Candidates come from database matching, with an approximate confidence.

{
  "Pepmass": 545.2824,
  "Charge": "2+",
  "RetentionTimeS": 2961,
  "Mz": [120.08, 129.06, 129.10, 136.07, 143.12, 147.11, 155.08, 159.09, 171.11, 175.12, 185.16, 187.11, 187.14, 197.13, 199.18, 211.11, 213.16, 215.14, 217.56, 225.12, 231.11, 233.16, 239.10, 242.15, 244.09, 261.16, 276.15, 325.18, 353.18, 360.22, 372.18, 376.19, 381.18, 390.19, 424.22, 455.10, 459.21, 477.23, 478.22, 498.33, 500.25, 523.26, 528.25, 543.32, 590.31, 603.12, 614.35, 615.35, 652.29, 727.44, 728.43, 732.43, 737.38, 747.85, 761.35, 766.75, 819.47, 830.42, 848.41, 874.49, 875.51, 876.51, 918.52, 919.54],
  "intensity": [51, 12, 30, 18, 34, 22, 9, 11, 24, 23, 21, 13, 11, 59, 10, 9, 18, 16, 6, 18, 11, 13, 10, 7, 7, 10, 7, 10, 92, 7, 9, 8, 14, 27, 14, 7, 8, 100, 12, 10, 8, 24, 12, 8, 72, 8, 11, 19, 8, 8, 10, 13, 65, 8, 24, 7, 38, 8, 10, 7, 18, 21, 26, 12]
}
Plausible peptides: {"[-17.0265]-QIQFLSGGEK": "secure"}
Modified residues: cyclisation to pyroglutamate on the N-terminus
Formula: C49H76N12O16
Precursor mass error: +0.0 ppm
Share of listed intensity explained: 51%
Cleavages seen: 7 of 9
Species: Caenorhabditis elegans
Measured neutral mass: 1088.550 Da
Stretches of unproven order: Q1-I2
Ions assigned:
- 120.08: F immonium
- 129.10: y1-H2O+
- 147.11: y1+
- 197.13: a2+
- 225.12: b2+
- 233.16: int. FL-CO
- 242.15: int. IQ
- 244.09: int. GGE
- 261.16: int. FL
- 276.15: y2+
- 325.18: a3+
- 353.18: b3+
- 372.18: y4-H2O+
- 390.19: y4+
- 424.22: y8-H2O++
- 459.21: y5-H2O+
- 477.23: y5+
- 500.25: b4+
- 590.31: y6+
- 737.38: y7+
- 848.41: y8-NH3+

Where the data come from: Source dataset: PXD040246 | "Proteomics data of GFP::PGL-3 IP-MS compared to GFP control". The biological source of the sample is Caenorhabditis elegans. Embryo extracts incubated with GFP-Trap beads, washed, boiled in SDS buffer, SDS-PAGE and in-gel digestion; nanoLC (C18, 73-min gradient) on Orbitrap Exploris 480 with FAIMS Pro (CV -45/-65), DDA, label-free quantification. Sample details: material: embryos; treatment: heat stress (26 °C); extract: GFP-Trap immunoprecipitation. Digest: trypsin. Mass spectrometer Orbitrap Exploris 480, fragmentation HCD.